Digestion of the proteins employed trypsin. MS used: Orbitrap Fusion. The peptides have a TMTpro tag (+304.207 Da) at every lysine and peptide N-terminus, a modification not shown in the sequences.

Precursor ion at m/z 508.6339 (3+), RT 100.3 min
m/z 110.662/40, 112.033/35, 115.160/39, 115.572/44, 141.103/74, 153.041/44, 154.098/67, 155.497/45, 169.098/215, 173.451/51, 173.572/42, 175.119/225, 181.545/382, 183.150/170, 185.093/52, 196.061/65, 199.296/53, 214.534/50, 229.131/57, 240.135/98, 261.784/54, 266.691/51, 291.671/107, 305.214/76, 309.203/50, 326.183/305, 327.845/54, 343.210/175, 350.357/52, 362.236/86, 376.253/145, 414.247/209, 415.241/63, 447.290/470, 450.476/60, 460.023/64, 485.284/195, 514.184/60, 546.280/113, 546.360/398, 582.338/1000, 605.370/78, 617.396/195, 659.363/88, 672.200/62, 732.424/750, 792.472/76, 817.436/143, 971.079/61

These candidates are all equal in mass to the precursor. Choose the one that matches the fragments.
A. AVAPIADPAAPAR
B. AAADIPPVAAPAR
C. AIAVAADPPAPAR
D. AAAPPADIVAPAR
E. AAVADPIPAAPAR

Choice E, AAVADPIPAAPAR. Matches among the b and y ions: 8 for A, 6 for B, 4 for C, 5 for D and 12 for E.

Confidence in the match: 0.99
Fragment annotation:
y1: 175.119
y3: 343.210
y4: 414.247
y5: 485.284
y6: 582.338
y6++: 291.671
y8: 792.472
b1: 376.253
b2: 447.290
b3: 546.360
b4: 617.396
b5: 732.424
y2-NH3: 229.131
y3-NH3: 326.183
internal-PA-CO: 141.103
internal-PA: 169.098
internal-PAA: 240.135
intact tag: 305.214